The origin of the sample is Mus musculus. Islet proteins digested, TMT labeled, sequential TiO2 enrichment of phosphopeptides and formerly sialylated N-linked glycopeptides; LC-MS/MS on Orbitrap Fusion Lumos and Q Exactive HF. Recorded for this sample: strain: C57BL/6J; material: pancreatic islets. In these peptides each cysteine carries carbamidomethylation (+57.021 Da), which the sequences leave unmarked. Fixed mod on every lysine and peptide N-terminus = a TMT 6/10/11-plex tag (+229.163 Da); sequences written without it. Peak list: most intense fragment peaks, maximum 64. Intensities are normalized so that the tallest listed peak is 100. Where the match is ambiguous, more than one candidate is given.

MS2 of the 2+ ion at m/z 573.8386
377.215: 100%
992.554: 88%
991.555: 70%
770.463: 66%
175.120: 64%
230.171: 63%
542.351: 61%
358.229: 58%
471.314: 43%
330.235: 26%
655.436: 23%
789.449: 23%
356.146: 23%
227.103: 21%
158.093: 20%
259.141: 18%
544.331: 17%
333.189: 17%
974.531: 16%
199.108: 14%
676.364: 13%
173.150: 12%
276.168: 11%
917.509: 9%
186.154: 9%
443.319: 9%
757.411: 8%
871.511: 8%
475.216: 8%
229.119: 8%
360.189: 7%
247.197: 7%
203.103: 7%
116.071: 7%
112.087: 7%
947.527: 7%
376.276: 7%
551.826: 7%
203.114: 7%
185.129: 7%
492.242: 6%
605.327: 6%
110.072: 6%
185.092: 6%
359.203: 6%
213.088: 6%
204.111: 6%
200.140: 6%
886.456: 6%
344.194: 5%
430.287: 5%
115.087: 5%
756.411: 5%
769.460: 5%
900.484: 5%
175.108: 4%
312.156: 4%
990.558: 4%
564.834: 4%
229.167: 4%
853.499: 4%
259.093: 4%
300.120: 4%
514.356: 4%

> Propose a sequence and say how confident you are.
QLALN(+0.98)TTR 0.99

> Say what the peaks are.
- 112.087: imm(R-17)
- 158.093: y1-17
- 175.108: int. TT-28
- 175.120: y1
- 185.092: int. TT-18
- 185.129: int. LA
- 203.103: int. TT
- 229.119: int. LN(+0.98)
- 230.171: intact tag
- 259.141: y2-17
- 276.168: y2
- 330.235: a1
- 358.229: b1
- 359.203: y3-18
- 360.189: y3-17
- 377.215: y3
- 443.319: a2
- 471.314: b2
- 475.216: y4-17
- 492.242: y4
- 514.356: a3
- 542.351: b3
- 564.834: parent-18^2
- 605.327: y5
- 655.436: b4
- 676.364: y6
- 770.463: b5
- 789.449: y7
- 853.499: b6-18
- 871.511: b6

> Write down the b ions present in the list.
b1, b2, b3, b4, b5 and b6.

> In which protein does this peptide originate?
Protein FAM151A (Fam151a, Q8QZW3), residues 315 to 322.

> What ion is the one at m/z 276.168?
It is y2 at m/z 276.168: the last 2 residues (TR), charge 1+.

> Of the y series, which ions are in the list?
y1, y2, y3, y4, y5, y6 and y7.